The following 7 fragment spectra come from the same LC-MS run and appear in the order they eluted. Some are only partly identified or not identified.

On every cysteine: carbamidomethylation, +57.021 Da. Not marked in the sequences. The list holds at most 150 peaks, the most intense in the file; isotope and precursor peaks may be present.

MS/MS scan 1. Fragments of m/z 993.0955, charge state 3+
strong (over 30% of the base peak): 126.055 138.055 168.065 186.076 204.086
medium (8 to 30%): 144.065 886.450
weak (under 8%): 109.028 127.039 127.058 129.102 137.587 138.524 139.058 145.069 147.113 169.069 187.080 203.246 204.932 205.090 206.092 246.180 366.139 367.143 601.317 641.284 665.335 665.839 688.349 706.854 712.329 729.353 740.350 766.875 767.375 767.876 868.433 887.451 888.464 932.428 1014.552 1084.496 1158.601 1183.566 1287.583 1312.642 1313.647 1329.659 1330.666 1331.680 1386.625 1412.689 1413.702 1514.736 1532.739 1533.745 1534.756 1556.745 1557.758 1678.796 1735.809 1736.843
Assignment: GNGSKPTSPEEVK carrying about 1648 Da of N-glycan of unsettled composition [90%]
Measured neutral mass: 2976.265 Da
Assigned peaks:
m/z 601.317: y5
m/z 688.349: y6
m/z 886.450: y8
m/z 729.353: b8
m/z 129.102: y1-H2O
m/z 138.055: ox HexNAc fragment
m/z 144.065: ox HexNAc fragment
m/z 168.065: ox HexNAc-2H2O
m/z 186.076: ox HexNAc-H2O
m/z 204.086: ox HexNAc
m/z 366.139: ox HexHexNAc
m/z 665.335: Y0²⁺
m/z 766.875: Y1²⁺
m/z 1329.659: Y0
m/z 1532.739: Y1
m/z 139.058: ox HexNAc fragment isotope
m/z 145.069: ox HexNAc fragment isotope
m/z 169.069: ox HexNAc-2H2O isotope
m/z 187.080: ox HexNAc-H2O isotope
m/z 205.090: ox HexNAc isotope
m/z 206.092: ox HexNAc 2nd isotope
m/z 367.143: ox HexHexNAc isotope
m/z 665.839: Y0²⁺ isotope
m/z 767.375: Y1²⁺ isotope
m/z 767.876: Y1²⁺ 2nd isotope
m/z 887.451: y8 isotope
m/z 1330.666: Y0 isotope
m/z 1331.680: Y0 2nd isotope
m/z 1533.745: Y1 isotope
m/z 1534.756: Y1 2nd isotope

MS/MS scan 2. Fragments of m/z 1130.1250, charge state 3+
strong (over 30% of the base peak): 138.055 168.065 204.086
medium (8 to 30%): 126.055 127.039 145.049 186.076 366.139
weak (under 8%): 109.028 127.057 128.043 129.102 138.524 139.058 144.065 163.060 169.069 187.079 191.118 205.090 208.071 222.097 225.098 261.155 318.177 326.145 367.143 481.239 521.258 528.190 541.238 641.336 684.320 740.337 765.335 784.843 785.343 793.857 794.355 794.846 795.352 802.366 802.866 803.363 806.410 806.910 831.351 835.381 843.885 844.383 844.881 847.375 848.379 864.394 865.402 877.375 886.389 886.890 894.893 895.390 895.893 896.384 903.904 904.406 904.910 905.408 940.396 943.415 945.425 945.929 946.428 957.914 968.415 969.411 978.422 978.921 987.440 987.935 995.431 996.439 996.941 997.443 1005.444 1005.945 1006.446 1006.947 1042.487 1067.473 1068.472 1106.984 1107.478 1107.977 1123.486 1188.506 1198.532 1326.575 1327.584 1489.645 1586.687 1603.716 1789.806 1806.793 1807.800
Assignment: SHTN[Glycan:HexNAc4Hex6]TSHVMQYGNK [90%]
PTMs: an N-glycan of composition HexNAc4Hex6 on N4
Chemical formula: C134H214N26O73S
Matched intensity: 71%
Organism: Mus musculus
Measured neutral mass: 3387.353 Da
Assigned peaks:
m/z 318.177: y3
m/z 481.239: y4
m/z 740.337: y6
m/z 225.098: b2
m/z 326.145: b3
m/z 864.394: b8
m/z 129.102: y1-H2O
m/z 847.375: b8-NH3
m/z 138.055: ox HexNAc fragment
m/z 144.065: ox HexNAc fragment
m/z 168.065: ox HexNAc-2H2O
m/z 186.076: ox HexNAc-H2O
m/z 204.086: ox HexNAc
m/z 366.139: ox HexHexNAc
m/z 802.366: Y0²⁺
m/z 903.904: Y1²⁺
m/z 1005.444: Y2²⁺
m/z 1806.793: Y1
m/z 139.058: ox HexNAc fragment isotope
m/z 169.069: ox HexNAc-2H2O isotope
m/z 187.079: ox HexNAc-H2O isotope
m/z 205.090: ox HexNAc isotope
m/z 367.143: ox HexHexNAc isotope
m/z 802.866: Y0²⁺ isotope
m/z 803.363: Y0²⁺ 2nd isotope
m/z 848.379: b8-NH3 isotope
m/z 865.402: b8 isotope
m/z 904.406: Y1²⁺ isotope
m/z 904.910: Y1²⁺ 2nd isotope
m/z 905.408: Y1²⁺ 3rd isotope
m/z 1005.945: Y2²⁺ isotope
m/z 1006.446: Y2²⁺ 2nd isotope
m/z 1006.947: Y2²⁺ 3rd isotope
m/z 1807.800: Y1 isotope

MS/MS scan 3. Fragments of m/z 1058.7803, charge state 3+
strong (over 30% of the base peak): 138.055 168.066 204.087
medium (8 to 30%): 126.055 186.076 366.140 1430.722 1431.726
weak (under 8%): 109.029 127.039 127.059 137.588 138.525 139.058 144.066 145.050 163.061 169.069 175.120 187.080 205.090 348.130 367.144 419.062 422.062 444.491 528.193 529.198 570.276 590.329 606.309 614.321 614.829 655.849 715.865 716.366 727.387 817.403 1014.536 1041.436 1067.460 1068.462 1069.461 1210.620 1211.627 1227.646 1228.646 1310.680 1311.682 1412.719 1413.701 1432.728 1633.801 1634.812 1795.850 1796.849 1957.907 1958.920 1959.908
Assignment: unidentified
Measured neutral mass: 3173.319 Da

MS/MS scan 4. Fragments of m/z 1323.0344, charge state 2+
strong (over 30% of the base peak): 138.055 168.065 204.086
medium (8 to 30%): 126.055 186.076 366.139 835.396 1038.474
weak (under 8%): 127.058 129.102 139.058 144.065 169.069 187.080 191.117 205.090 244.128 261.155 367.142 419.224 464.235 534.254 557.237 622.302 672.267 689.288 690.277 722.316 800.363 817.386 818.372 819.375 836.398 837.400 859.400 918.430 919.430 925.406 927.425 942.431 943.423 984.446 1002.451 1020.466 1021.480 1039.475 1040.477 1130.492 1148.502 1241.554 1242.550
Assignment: IGMDGTNK with an N-glycan of about 1810 Da, composition not settled [90%]
Measured neutral mass: 2644.054 Da
Assigned peaks:
m/z 261.155: y2
m/z 419.224: y4
m/z 689.288: b7
m/z 129.102: y1-H2O
m/z 557.237: b6-H2O
m/z 672.267: b7-NH3
m/z 138.055: ox HexNAc fragment
m/z 144.065: ox HexNAc fragment
m/z 168.065: ox HexNAc-2H2O
m/z 186.076: ox HexNAc-H2O
m/z 204.086: ox HexNAc
m/z 366.139: ox HexHexNAc
m/z 835.396: Y0
m/z 1038.474: Y1
m/z 1241.554: Y2
m/z 139.058: ox HexNAc fragment isotope
m/z 169.069: ox HexNAc-2H2O isotope
m/z 187.080: ox HexNAc-H2O isotope
m/z 205.090: ox HexNAc isotope
m/z 367.142: ox HexHexNAc isotope
m/z 836.398: Y0 isotope
m/z 837.400: Y0 2nd isotope
m/z 1039.475: Y1 isotope
m/z 1040.477: Y1 2nd isotope
m/z 1242.550: Y2 isotope

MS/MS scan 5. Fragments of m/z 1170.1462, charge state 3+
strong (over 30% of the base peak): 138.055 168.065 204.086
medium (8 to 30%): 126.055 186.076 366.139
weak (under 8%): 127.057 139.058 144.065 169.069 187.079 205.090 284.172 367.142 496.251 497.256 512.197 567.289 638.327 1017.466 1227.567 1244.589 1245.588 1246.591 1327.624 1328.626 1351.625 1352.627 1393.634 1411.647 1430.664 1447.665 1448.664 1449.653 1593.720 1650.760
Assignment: NLSYEAAPDHK with an N-glycan of about 2264 Da, composition not settled [90%]
Measured neutral mass: 3507.417 Da
Assigned peaks:
m/z 284.172: y2
m/z 496.251: y4
m/z 567.289: y5
m/z 638.327: y6
m/z 1017.466: y9
m/z 138.055: ox HexNAc fragment
m/z 144.065: ox HexNAc fragment
m/z 168.065: ox HexNAc-2H2O
m/z 186.076: ox HexNAc-H2O
m/z 204.086: ox HexNAc
m/z 366.139: ox HexHexNAc
m/z 512.197: ox HexHexNAcFuc
m/z 1244.589: Y0
m/z 1447.665: Y1
m/z 1593.720: Y1+Fuc
m/z 1650.760: Y2
m/z 139.058: ox HexNAc fragment isotope
m/z 169.069: ox HexNAc-2H2O isotope
m/z 187.079: ox HexNAc-H2O isotope
m/z 205.090: ox HexNAc isotope
m/z 367.142: ox HexHexNAc isotope
m/z 497.256: y4 isotope
m/z 1245.588: Y0 isotope
m/z 1246.591: Y0 2nd isotope
m/z 1448.664: Y1 isotope

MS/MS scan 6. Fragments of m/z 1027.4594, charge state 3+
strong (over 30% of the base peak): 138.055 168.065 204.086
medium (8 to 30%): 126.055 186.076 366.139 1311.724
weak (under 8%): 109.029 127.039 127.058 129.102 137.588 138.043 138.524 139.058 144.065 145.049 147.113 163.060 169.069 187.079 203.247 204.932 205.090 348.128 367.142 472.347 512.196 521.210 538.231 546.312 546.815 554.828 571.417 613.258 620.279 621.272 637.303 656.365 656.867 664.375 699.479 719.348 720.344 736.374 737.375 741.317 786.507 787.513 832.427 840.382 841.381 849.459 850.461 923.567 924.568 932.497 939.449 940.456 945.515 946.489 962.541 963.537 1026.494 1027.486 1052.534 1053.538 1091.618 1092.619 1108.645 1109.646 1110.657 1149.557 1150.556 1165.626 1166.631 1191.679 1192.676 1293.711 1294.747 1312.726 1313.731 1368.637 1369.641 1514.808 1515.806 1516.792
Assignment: ANHSGAVVLLK plus an N-glycan near 1972 Da; its composition is open [90%]
Measured neutral mass: 3079.356 Da
Assigned peaks:
m/z 786.507: y8
m/z 923.567: y9
m/z 637.303: b7
m/z 736.374: b8
m/z 849.459: b9
m/z 962.541: b10
m/z 129.102: y1-H2O
m/z 719.348: b8-NH3
m/z 138.055: ox HexNAc fragment
m/z 144.065: ox HexNAc fragment
m/z 168.065: ox HexNAc-2H2O
m/z 186.076: ox HexNAc-H2O
m/z 204.086: ox HexNAc
m/z 366.139: ox HexHexNAc
m/z 656.365: Y1²⁺
m/z 1108.645: Y0
m/z 1311.724: Y1
m/z 1514.808: Y2
m/z 139.058: ox HexNAc fragment isotope
m/z 169.069: ox HexNAc-2H2O isotope
m/z 187.079: ox HexNAc-H2O isotope
m/z 205.090: ox HexNAc isotope
m/z 367.142: ox HexHexNAc isotope
m/z 656.867: Y1²⁺ isotope
m/z 737.375: b8 isotope
m/z 787.513: y8 isotope
m/z 850.461: b9 isotope
m/z 924.568: y9 isotope
m/z 963.537: b10 isotope
m/z 1109.646: Y0 isotope
m/z 1110.657: Y0 2nd isotope
m/z 1312.726: Y1 isotope
m/z 1313.731: Y1 2nd isotope
m/z 1515.806: Y2 isotope

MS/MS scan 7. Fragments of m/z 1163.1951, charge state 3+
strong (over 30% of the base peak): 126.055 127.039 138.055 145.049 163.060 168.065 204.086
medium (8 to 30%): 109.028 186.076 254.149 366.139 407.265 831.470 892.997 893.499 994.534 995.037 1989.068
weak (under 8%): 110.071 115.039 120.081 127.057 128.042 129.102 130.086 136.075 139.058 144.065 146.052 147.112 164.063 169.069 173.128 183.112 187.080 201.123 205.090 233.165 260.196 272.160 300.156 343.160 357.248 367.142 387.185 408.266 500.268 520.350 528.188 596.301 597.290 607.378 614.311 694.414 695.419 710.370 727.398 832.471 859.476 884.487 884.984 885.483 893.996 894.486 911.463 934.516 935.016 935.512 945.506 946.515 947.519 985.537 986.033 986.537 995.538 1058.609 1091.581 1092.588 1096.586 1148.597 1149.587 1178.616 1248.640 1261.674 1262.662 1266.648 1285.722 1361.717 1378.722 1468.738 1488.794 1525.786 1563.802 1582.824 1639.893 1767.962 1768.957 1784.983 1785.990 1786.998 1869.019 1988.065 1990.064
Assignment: LSALDNLLN[Glycan:HexNAc2Hex8]HSSIFLK [90%]
PTMs: an N-glycan of composition HexNAc2Hex8 on N9
Chemical formula: C145H239N23O74
Matched intensity: 61%
Organism: Mus musculus
Measured neutral mass: 3486.563 Da
Assigned peaks:
m/z 147.112: y1
m/z 260.196: y2
m/z 407.265: y3
m/z 520.350: y4
m/z 607.378: y5
m/z 694.414: y6
m/z 831.470: y7
m/z 945.506: y8
m/z 1058.609: y9
m/z 1285.722: y11
m/z 201.123: b2
m/z 272.160: b3
m/z 500.268: b5
m/z 614.311: b6
m/z 727.398: b7
m/z 1091.581: b10
m/z 1178.616: b11
m/z 1378.722: b13
m/z 1525.786: b14
m/z 129.102: y1-H2O
m/z 130.086: y1-NH3
m/z 183.112: b2-H2O
m/z 254.149: b3-H2O
m/z 596.301: b6-H2O
m/z 597.290: b6-NH3
m/z 710.370: b7-NH3
m/z 1361.717: b13-NH3
m/z 173.128: a2
m/z 138.055: ox HexNAc fragment
m/z 144.065: ox HexNAc fragment
m/z 168.065: ox HexNAc-2H2O
m/z 186.076: ox HexNAc-H2O
m/z 204.086: ox HexNAc
m/z 366.139: ox HexHexNAc
m/z 528.188: ox Hex2HexNAc
m/z 892.997: Y0²⁺
m/z 994.534: Y1²⁺
m/z 1784.983: Y0
m/z 1988.065: Y1
m/z 300.156: ALD internal
m/z 343.160: LDN internal
m/z 387.185: SALD internal
m/z 110.071: H immonium
m/z 120.081: F immonium
m/z 139.058: ox HexNAc fragment isotope
m/z 169.069: ox HexNAc-2H2O isotope
m/z 187.080: ox HexNAc-H2O isotope
m/z 205.090: ox HexNAc isotope
m/z 367.142: ox HexHexNAc isotope
m/z 408.266: y3 isotope
m/z 695.419: y6 isotope
m/z 832.471: y7 isotope
m/z 893.499: Y0²⁺ isotope
m/z 893.996: Y0²⁺ 2nd isotope
m/z 946.515: y8 isotope
m/z 947.519: y8 2nd isotope
m/z 995.037: Y1²⁺ isotope
m/z 995.538: Y1²⁺ 2nd isotope
m/z 1092.588: b10 isotope
m/z 1785.990: Y0 isotope
m/z 1786.998: Y0 2nd isotope
m/z 1989.068: Y1 isotope
m/z 1990.064: Y1 2nd isotope

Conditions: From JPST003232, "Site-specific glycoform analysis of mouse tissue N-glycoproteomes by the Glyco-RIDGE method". The specimen is from Mus musculus. Sample conditions: material: kidney. Enzyme: trypsin. The instrument used was LTQ Orbitrap Velos.